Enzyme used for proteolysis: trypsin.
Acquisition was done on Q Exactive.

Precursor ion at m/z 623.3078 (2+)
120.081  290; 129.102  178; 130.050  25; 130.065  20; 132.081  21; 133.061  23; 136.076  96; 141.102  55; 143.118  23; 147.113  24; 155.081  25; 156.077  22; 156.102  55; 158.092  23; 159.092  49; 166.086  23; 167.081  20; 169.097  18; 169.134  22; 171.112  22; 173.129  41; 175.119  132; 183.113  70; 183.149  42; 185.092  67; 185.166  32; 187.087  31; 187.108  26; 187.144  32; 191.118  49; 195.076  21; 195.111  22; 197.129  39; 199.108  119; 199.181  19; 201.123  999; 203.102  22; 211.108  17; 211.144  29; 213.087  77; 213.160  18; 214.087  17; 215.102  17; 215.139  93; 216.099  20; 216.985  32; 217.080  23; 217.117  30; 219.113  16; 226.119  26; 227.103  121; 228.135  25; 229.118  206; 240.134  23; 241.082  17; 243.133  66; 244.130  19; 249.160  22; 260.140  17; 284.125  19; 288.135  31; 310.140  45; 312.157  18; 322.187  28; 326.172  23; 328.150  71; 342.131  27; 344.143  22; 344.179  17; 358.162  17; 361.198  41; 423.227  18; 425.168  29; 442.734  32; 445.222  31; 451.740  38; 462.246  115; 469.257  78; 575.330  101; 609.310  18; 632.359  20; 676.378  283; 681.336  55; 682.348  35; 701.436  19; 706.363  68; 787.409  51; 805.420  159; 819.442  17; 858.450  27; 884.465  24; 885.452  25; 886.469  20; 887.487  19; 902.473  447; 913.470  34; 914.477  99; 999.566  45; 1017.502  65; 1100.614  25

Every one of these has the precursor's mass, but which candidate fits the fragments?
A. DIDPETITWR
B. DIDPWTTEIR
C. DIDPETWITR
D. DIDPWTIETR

It is A, DIDPETITWR.

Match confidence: 99%
Identified fragments: 201.12 is a2 | 902.47 is y7 | 676.38 is y5 | 229.12 is b2 | 805.42 is y6 | 175.12 is y1 | 227.10 is internal PE | 199.11 is internal PE-CO | 462.25 is y3 | 575.33 is y4 | 215.14 is internal TI | 213.09 is internal DP | 328.15 is internal PET | 185.09 is internal DP-CO | 1017.50 is y8 | 787.41 is y6-H2O | 159.09 is immonium W | 310.14 is internal PET-H2O | 361.20 is y2 | 197.13 is internal TI-H2O | 451.74 is y7++ | 187.14 is internal TI-CO | 442.73 is y7-H2O++ | 445.22 is y3-NH3 | 288.14 is internal TW | 342.13 is internal DPE | 885.45 is y7-NH3 | 884.47 is y7-H2O | 326.17 is internal IDP | 158.09 is y1-NH3 | 344.14 is b3 | 260.14 is internal TW-CO | 344.18 is internal ETI | 211.11 is b2-H2O